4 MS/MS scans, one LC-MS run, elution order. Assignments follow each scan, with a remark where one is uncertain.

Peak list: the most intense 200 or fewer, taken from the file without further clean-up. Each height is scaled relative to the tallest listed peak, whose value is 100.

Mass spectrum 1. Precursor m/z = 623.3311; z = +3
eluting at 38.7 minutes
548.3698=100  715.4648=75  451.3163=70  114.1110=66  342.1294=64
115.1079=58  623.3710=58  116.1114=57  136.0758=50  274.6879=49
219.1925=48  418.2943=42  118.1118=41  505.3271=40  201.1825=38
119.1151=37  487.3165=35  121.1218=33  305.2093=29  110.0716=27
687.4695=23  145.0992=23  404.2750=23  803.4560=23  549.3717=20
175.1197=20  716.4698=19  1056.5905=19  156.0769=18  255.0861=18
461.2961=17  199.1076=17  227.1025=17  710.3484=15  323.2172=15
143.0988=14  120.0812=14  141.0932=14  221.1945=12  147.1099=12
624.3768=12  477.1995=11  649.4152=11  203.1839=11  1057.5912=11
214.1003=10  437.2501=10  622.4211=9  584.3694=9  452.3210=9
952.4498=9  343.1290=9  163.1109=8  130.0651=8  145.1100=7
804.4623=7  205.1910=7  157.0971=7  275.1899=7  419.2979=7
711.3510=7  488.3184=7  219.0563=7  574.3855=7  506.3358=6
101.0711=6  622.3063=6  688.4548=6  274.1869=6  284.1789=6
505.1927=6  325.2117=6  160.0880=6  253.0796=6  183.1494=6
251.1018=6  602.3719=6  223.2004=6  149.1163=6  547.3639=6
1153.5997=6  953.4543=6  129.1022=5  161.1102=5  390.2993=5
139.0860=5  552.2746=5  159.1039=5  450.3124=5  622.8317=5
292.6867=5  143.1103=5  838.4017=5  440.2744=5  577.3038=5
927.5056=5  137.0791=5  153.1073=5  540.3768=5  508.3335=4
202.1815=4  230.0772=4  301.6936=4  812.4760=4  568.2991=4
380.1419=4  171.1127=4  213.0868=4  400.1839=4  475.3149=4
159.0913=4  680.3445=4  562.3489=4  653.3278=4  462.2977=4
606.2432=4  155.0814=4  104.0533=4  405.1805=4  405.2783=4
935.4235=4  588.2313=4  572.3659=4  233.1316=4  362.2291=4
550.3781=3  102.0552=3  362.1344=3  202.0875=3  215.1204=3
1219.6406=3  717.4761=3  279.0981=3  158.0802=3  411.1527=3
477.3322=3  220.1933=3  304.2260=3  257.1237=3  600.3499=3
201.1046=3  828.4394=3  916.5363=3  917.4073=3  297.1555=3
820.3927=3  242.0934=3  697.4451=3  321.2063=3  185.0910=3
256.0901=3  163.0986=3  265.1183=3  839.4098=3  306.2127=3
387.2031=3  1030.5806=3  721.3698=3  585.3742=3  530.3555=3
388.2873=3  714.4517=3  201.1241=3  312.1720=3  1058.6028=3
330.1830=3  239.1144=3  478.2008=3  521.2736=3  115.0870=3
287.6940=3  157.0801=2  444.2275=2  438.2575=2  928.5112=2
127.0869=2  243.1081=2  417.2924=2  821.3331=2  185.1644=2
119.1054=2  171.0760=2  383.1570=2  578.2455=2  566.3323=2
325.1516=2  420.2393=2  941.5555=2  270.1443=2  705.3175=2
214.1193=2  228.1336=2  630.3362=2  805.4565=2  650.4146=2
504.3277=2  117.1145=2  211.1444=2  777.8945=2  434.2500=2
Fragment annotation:
| m/z | ion |
|---|---|
| 175.12 | y1 +R |
| 274.19 | y2 +V |
| 437.25 | y3 +Y |
| 552.27 | y4 +D |
| 653.33 | y5 +T |
| 710.35 | y6 +G |
| 838.40 | y7 +Q |
| 952.45 | y8 +N |
| 404.28 | b1 +(itraq8)-V |
| 461.30 | b2 +G |
| 574.39 | b3 +L |
| 803.46 | b5 +ND |
| 916.54 | b6 +L |
| 1030.58 | b7 +N |
| 820.39 | y7-H2O |
| 935.42 | y8-NH3 |
| 101.07 | imm Q |
| 136.08 | imm Y |
| 114.11 | reporter ion |
| 115.11 | reporter ion |
| 116.11 | reporter ion |
| 117.11 | reporter ion |
| 118.11 | reporter ion |
| 119.11 | reporter ion |
| 119.12 | reporter ion |
| 121.12 | reporter ion |
| 137.08 | imm Y 13C |
| 405.28 | b1 13C |
| 438.26 | y3 13C |
| 462.30 | b2 13C |
| 711.35 | y6 13C |
| 804.46 | b5 13C |
| 839.41 | y7 13C |
| 953.45 | y8 13C |
Candidate peptides:
1) (itraq8)-VGLNDLNQGTDYVR: good
PTMs: an iTRAQ 8-plex tag on the N-terminus; Explained intensity: 26%; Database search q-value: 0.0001; Specificity: one end was not made by the enzyme

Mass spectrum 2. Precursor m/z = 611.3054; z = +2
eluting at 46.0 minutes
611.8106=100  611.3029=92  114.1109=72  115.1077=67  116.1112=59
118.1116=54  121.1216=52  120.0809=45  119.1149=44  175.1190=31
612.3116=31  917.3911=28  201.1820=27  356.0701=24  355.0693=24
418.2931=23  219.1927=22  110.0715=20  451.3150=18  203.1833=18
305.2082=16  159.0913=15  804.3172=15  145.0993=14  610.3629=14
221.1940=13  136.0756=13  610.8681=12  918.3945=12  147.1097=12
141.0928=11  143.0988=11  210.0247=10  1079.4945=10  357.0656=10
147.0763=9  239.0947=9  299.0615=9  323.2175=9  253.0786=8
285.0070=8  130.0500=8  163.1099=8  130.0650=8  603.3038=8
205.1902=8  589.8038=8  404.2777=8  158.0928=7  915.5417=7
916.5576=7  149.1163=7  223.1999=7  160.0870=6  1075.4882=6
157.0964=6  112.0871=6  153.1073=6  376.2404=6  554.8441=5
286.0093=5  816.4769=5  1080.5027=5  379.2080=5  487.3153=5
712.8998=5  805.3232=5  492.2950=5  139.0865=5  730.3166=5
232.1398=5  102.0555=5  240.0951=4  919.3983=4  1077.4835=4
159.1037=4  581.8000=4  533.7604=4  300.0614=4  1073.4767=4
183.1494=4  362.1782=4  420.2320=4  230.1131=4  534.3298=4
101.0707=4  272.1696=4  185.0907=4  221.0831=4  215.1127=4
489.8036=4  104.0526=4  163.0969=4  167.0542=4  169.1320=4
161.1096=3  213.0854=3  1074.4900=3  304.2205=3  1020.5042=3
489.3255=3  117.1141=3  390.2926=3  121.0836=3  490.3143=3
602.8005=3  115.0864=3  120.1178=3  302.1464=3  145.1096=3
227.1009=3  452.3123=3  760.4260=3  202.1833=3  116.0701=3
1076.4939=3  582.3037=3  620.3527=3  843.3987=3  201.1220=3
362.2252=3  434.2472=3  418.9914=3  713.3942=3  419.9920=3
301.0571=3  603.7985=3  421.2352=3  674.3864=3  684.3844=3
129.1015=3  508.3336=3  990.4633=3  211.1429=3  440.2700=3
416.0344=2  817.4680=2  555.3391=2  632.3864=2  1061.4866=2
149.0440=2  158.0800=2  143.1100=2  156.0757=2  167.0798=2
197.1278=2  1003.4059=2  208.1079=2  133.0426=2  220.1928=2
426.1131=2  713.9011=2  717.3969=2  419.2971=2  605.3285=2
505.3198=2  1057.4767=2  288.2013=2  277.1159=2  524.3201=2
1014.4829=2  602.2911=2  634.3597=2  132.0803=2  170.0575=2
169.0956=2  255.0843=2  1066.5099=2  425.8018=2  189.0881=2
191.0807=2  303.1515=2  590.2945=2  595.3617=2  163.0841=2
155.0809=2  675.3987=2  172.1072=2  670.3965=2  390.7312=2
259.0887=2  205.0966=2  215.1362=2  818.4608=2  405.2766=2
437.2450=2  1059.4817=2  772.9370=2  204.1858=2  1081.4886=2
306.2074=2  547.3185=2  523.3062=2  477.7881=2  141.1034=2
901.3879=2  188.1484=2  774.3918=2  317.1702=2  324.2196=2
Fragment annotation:
| m/z | ion |
|---|---|
| 175.12 | y1 +R |
| 232.14 | y2 +G |
| 379.21 | y3 +F |
| 492.30 | y4 +I |
| 201.12 | b2 +TV |
| 730.32 | b7 |
| 843.40 | b8 +I |
| 990.46 | b9 +F |
| 158.09 | y1-NH3 |
| 215.11 | y2-NH3 |
| 362.18 | y3-NH3 |
| 602.29 | prec-H2O++ |
| 611.30 | prec++ |
| 104.05 | imm M |
| 110.07 | imm H |
| 112.09 | imm R-NH3 |
| 114.11 | reporter ion |
| 115.11 | reporter ion |
| 116.11 | reporter ion |
| 117.11 | reporter ion |
| 118.11 | reporter ion |
| 119.11 | reporter ion |
| 120.12 | reporter ion |
| 121.12 | reporter ion |
Candidate peptides:
1) TVTHM(ox)SGIFGR: tentative

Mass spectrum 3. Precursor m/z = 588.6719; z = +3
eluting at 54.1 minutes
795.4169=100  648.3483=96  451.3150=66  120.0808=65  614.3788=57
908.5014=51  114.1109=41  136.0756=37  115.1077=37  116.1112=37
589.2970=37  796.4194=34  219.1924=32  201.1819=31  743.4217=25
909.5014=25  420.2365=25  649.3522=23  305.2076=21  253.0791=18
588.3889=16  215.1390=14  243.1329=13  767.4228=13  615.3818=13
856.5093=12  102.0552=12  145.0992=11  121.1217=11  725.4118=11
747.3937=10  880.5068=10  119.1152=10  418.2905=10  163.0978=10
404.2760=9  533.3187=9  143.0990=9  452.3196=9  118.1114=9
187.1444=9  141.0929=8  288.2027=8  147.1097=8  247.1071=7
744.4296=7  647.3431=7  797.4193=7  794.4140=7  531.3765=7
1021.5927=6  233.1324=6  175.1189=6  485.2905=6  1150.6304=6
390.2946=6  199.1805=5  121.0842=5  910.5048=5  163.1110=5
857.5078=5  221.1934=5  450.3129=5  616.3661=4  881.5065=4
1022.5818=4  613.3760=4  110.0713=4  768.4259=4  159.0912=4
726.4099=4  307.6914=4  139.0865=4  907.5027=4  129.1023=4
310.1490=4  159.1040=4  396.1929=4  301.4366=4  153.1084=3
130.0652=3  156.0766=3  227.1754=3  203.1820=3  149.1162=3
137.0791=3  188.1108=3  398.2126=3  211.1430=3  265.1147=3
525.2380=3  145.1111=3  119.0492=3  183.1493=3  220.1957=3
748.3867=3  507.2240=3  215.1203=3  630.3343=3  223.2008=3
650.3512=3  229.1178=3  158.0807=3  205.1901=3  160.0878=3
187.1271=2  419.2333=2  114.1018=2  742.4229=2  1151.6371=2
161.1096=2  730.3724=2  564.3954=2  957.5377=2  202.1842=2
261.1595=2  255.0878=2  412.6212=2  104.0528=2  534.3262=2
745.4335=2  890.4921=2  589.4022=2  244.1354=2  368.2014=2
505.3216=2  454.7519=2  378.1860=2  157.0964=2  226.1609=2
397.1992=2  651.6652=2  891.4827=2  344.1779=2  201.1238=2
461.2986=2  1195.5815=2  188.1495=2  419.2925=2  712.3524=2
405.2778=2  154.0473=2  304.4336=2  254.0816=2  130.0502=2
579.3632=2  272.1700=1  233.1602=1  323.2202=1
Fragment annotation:
| m/z | ion |
|---|---|
| 451.32 | y1 +K(itraq8) |
| 226.16 | y1++ |
| 614.38 | y2 +Y |
| 307.69 | y2++ |
| 743.42 | y3 +Q(deam) |
| 856.51 | y4 +L |
| 957.54 | y5 +T |
| 908.50 | b5 |
| 1021.59 | b6 +L |
| 1150.63 | b7 +Q(deam) |
| 725.41 | y3-H2O |
| 420.24 | y4-NH3++ |
| 890.49 | b5-H2O |
| 891.48 | b5-NH3 |
| 880.51 | a5 |
| 344.18 | IQ(deam)T internal |
| 104.05 | imm M |
| 136.08 | imm Y |
| 114.10 | reporter ion |
| 114.11 | reporter ion |
| 115.11 | reporter ion |
| 116.11 | reporter ion |
| 118.11 | reporter ion |
| 119.12 | reporter ion |
| 121.12 | reporter ion |
| 137.08 | imm Y 13C |
| 452.32 | y1 13C |
| 615.38 | y2 13C |
| 726.41 | y3-H2O 13C |
| 744.43 | y3 13C |
| 745.43 | y3 13C2 |
| 857.51 | y4 13C |
| 881.51 | a5 13C |
| 909.50 | b5 13C |
| 910.50 | b5 13C2 |
| 1151.64 | b7 13C |
Candidate peptides:
1) (itraq8)-M(ox)LIQ(deam)TLQ(deam)YK(itraq8): good
PTMs: an iTRAQ 8-plex tag on the N-terminus, oxidation on M1, deamidation on Q4, deamidation on Q7 and an iTRAQ 8-plex tag on K9; Explained intensity: 38%; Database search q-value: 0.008

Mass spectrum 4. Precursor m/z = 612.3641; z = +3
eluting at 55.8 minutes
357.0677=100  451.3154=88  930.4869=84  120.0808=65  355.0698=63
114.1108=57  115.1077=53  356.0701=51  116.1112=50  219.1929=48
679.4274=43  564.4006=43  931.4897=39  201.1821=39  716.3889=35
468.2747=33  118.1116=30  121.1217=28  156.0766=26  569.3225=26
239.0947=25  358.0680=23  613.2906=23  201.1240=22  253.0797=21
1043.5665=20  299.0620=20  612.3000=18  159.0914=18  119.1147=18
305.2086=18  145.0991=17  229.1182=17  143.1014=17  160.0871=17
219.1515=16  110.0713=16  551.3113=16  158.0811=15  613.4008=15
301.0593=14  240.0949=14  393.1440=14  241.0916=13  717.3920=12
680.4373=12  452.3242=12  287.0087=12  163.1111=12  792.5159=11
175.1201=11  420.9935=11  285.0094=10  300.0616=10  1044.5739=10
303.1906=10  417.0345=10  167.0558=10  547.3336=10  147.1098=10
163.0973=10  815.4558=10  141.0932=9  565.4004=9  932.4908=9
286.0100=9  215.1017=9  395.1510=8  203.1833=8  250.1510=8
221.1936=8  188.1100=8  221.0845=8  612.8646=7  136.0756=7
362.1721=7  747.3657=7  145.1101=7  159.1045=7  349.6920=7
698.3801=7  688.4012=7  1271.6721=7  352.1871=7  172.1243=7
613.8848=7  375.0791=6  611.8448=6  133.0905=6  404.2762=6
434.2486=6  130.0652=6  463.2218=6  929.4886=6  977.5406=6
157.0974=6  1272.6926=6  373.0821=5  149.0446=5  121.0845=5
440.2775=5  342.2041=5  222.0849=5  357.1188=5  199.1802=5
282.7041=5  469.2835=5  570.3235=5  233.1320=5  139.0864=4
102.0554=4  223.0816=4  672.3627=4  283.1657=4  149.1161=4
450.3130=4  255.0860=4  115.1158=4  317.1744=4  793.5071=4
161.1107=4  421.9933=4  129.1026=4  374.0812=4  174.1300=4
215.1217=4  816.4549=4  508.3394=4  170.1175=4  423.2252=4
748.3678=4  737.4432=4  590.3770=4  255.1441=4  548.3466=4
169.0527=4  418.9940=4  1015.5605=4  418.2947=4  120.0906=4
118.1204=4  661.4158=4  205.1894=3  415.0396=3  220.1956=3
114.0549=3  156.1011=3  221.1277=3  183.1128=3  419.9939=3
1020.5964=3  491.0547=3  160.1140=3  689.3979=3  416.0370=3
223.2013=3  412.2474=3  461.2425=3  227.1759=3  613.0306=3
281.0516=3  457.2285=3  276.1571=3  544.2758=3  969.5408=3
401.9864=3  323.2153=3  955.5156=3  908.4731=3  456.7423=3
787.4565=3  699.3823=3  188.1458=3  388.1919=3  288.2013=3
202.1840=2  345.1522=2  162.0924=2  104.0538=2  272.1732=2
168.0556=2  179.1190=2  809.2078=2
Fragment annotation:
| m/z | ion |
|---|---|
| 451.32 | y1 +K(itraq8) |
| 564.40 | y2 +L |
| 282.70 | y2++ |
| 679.43 | y3 +D |
| 792.52 | y4 +L |
| 468.27 | b1 +(itraq8)-Y |
| 569.32 | b2 +T |
| 716.39 | b3 +F |
| 815.46 | b4 +V |
| 930.49 | b5 +D |
| 1043.57 | b6 +L |
| 1271.67 | b8 +LD |
| 661.42 | y3-H2O |
| 551.31 | b2-H2O |
| 698.38 | b3-H2O |
| 440.28 | a1 |
| 688.40 | a3 |
| 342.20 | DLL internal |
| 362.17 | FVD internal |
| 457.23 | DLLD internal |
| 136.08 | imm Y |
| 114.11 | reporter ion |
| 115.11 | reporter ion |
| 115.12 | reporter ion |
| 116.11 | reporter ion |
| 118.11 | reporter ion |
| 118.12 | reporter ion |
| 119.11 | reporter ion |
| 121.12 | reporter ion |
| 565.40 | y2 13C |
| 570.32 | b2 13C |
| 699.38 | b3-H2O 13C |
| 717.39 | b3 13C |
| 816.45 | b4 13C |
| 931.49 | b5 13C |
| 932.49 | b5 13C2 |
| 1044.57 | b6 13C |
Candidate peptides:
1) (itraq8)-YTFVDLLDLK(itraq8): firm
PTMs: an iTRAQ 8-plex tag on the N-terminus and an iTRAQ 8-plex tag on K10; Explained intensity: 37%; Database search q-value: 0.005; Specificity: one end was not made by the enzyme

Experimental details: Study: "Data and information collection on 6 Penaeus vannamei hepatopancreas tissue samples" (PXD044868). Sampled organism(s): Penaeus vannamei. Conditions of this sample: material: hepatopancreas; treatment: white spot syndrome virus infection; time: 12 h post infection. Enzyme: trypsin. The instrument in this experiment was Q Exactive HF.